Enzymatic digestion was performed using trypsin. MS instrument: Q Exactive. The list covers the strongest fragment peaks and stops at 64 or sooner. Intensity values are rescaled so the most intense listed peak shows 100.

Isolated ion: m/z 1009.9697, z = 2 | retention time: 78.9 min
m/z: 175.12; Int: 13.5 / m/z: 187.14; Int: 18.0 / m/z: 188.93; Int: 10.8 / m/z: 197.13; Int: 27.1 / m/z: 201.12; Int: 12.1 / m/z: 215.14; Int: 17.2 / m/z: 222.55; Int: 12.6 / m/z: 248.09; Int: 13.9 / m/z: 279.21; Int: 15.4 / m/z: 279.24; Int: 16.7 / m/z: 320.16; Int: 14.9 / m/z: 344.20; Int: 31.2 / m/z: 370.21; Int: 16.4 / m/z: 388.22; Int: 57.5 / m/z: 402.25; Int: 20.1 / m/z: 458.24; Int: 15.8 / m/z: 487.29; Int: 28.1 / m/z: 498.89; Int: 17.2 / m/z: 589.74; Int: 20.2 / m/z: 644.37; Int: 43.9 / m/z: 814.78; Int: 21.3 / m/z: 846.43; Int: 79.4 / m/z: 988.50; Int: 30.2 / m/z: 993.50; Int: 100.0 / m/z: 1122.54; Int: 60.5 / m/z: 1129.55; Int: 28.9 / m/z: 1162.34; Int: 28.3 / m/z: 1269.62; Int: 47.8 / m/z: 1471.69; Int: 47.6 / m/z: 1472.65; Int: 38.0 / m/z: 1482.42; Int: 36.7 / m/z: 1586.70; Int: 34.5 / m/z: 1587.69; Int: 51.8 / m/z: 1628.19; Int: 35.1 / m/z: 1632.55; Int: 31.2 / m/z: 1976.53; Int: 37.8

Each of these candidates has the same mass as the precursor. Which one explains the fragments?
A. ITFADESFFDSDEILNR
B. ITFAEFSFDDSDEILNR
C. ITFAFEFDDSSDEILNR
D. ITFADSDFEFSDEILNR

Candidate D.

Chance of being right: 99%
Assigned peaks: y8 = 993.50, y7 = 846.43, y9 = 1122.54, y10 = 1269.62, y12 = 1471.69, y5 = 644.37, y13 = 1586.70, b3-H2O = 344.20, b2-H2O = 197.13, y3 = 402.25, a2 = 187.14, b2 = 215.14, y1 = 175.12